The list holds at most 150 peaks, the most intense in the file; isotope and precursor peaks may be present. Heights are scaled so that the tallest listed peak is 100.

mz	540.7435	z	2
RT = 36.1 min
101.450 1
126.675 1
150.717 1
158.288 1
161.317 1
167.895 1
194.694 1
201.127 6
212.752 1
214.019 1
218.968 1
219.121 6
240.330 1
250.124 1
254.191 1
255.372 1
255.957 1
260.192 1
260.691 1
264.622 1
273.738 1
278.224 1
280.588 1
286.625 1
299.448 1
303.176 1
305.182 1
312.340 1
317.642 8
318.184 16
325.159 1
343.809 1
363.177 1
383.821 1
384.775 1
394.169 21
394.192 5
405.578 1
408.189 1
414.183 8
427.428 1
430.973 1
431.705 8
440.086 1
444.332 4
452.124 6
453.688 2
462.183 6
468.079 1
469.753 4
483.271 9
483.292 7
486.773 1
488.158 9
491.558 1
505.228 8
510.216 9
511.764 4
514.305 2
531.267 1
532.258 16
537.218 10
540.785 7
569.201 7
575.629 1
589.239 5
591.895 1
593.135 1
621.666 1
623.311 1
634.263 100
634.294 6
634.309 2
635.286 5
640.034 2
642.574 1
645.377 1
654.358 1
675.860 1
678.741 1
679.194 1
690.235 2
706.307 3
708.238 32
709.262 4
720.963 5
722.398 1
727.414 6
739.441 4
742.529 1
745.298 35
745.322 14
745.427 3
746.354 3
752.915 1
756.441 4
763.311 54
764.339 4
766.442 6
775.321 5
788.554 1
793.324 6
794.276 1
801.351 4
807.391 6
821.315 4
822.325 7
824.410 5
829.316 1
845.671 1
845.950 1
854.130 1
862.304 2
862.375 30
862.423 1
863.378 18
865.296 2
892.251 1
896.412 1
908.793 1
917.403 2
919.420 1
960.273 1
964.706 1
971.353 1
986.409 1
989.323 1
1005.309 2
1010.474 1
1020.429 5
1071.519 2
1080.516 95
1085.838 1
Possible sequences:
1. AFVEPY(+79.97)FK (confidence 99%)
Modifications: phosphorylation on Y6; Chemical formula: C51H70N9O15P; Precursor mass error: -0.4 ppm; Intensity explained: 39%; Cleavages seen: 5 of 7; Source protein: DNA endonuclease RBBP8 (RBBP8, Q99708); Organism: Homo sapiens; Order taken from the database: Y6-K8
Fragment assignments:
- 634.263: y4+
- 763.311: y5+
- 745.298: y5-H2O+
- 862.375: y6+
- 863.378: y6+ M+1
- 318.184: b3+
- 537.218: y3+
- 488.158: PY(+79.97)F internal
- 317.642: y4++
- 505.228: y7++
- 569.201: VEPY(+79.97) internal

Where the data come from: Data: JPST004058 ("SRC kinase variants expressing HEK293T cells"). The specimen is from Homo sapiens. Proteolysis was carried out with trypsin.